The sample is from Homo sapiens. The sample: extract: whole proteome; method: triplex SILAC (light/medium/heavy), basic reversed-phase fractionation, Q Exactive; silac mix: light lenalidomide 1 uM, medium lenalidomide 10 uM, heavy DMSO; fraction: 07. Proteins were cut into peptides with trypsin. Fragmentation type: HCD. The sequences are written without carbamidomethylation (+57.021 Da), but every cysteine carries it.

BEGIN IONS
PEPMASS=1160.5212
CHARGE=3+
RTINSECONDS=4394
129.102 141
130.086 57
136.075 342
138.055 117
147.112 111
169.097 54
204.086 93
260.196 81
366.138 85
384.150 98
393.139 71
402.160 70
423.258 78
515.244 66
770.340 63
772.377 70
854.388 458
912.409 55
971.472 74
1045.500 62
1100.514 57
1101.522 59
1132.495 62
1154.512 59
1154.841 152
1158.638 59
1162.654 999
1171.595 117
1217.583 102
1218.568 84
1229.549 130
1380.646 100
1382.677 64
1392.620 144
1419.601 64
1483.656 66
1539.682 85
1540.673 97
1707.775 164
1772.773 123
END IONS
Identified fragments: 129.10 = y1-H2O | 130.09 = y1-NH3 | 136.08 = Y immonium | 147.11 = y1 | 169.10 = int. PA | 260.20 = y2 | 384.15 = b4-H2O | 393.14 = int. YND | 402.16 = b4 | 423.26 = y3 | 515.24 = b5 | 770.34 = y11++ | 772.38 = b7 | 854.39 = y13++ | 971.47 = y7 | 1045.50 = b9 | 1100.51 = y8 | 1101.52 = y8 M+1 | 1154.51 = precursor-H2O+++ | 1154.84 = precursor-NH3+++ | 1217.58 = b11 | 1229.55 = y9 | 1380.65 = b12 | 1392.62 = y10 | 1539.68 = y11 | 1540.67 = y11 M+1 | 1707.78 = y13 | 1772.77 = b15
Peptide call: ENSALKECLTAYYNDPAFYEECKMEYLK (99%)
Modified residues: only the fixed ones | Molecular formula: C154H227N35O51S3 | Error: +0.3 ppm | Bonds covered: 15 of 27 | Protein's organism: Homo sapiens | Observed mass: 3478.542 Da